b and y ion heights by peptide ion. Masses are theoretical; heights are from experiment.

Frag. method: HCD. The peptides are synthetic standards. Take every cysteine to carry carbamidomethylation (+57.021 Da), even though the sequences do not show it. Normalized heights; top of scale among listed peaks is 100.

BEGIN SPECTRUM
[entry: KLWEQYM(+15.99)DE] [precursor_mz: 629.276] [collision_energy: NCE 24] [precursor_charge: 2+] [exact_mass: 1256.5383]
mass/charge  I(rel)  ion
148.060  43.0  y1
242.186  18.3  b2
263.087  100.0  y2
343.187  1.4  b5²⁺
410.123  42.9  y3
424.719  6.4  b6²⁺
428.266  44.9  b3
498.236  14.5  b7²⁺
555.750  13.2  b8²⁺
557.308  33.6  b4
573.186  38.1  y4
685.367  35.6  b5
701.245  12.7  y5
830.287  10.9  y6
848.430  43.1  b6
995.466  56.2  b7
1016.367  12.1  y7
1110.492  23.2  b8
END SPECTRUM

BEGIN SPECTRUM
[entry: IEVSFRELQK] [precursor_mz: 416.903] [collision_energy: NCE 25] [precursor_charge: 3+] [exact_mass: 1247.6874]
mass/charge  I(rel)  ion
147.113  5.6  y1
243.134  19.2  b2
275.171  1.5  y2
337.203  0.2  y5²⁺
342.202  0.5  b3
366.706  0.2  b6²⁺
388.255  1.4  y3
410.737  1.6  y6²⁺
431.227  0.5  b7²⁺
454.253  15.5  y7²⁺
503.788  98.2  y8²⁺
517.298  0.5  y4
568.309  100.0  y9²⁺
673.399  0.5  y5
732.404  2.4  b6
820.468  1.2  y6
861.446  4.6  b7
907.500  5.1  y7
END SPECTRUM

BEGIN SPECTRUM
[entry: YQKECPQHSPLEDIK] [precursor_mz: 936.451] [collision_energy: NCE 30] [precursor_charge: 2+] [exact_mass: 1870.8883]
mass/charge  I(rel)  ion
147.113  7.8  y1
260.197  53.1  y2
292.129  29.9  b2
375.224  16.6  y3
420.224  7.0  b3
504.266  7.8  y4
549.267  33.3  b4
709.297  22.6  b5
714.403  50.4  y6
790.891  56.7  y13²⁺
801.435  32.8  y7
806.857  100.0  b13²⁺
854.920  7.1  y14²⁺
863.399  45.9  b14²⁺
934.409  5.5  b7
938.494  16.4  y8
1071.468  18.4  b8
1158.500  26.2  b9
1163.605  52.3  y10
1323.636  22.7  y11
1452.679  24.1  y12
1580.774  8.2  y13
1612.706  30.0  b13
END SPECTRUM

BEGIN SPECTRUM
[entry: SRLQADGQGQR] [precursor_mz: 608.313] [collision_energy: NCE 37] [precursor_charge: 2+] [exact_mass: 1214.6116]
mass/charge  I(rel)  ion
175.119  67.7  y1
244.140  14.5  b2
303.178  2.9  y2
357.224  11.1  b3
360.199  8.1  y3
364.688  2.4  b7²⁺
485.283  11.6  b4
488.258  2.8  y4
545.279  100.0  y5
556.320  11.6  b5
564.797  3.4  y10²⁺
660.306  19.8  y6
671.347  86.9  b6
728.369  7.4  b7
731.343  38.1  y7
856.427  13.7  b8
859.402  24.6  y8
913.449  50.0  b9
972.486  31.8  y9
1041.507  14.1  b10
END SPECTRUM

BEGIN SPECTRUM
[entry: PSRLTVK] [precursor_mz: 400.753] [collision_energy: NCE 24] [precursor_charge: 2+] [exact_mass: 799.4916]
mass/charge  I(rel)  ion
147.113  100.0  y1
185.092  1.6  b2
227.642  1.6  b4²⁺
246.181  13.9  y2
278.166  14.2  b5²⁺
327.700  7.3  b6²⁺
341.193  2.8  b3
347.229  1.5  y3
352.227  3.2  y6²⁺
454.277  3.7  b4
460.313  1.2  y4
555.325  32.3  b5
616.414  7.0  y5
654.393  99.0  b6
703.446  21.6  y6
END SPECTRUM

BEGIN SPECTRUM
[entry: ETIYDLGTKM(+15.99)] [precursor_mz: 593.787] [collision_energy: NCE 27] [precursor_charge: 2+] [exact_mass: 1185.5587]
mass/charge  I(rel)  ion
166.053  21.0  y1
231.098  28.0  b2
283.154  0.3  y5²⁺
294.148  20.6  y2
344.182  12.3  b3
395.196  13.0  y3
422.199  11.6  y7²⁺
452.217  73.5  y4
478.742  10.4  y8²⁺
507.245  2.2  b4
529.265  1.8  y9²⁺
565.301  52.3  y5
622.272  4.6  b5
680.328  82.6  y6
735.356  1.8  b6
843.392  100.0  y7
956.476  28.8  y8
1021.520  0.8  b9
1057.523  2.1  y9
END SPECTRUM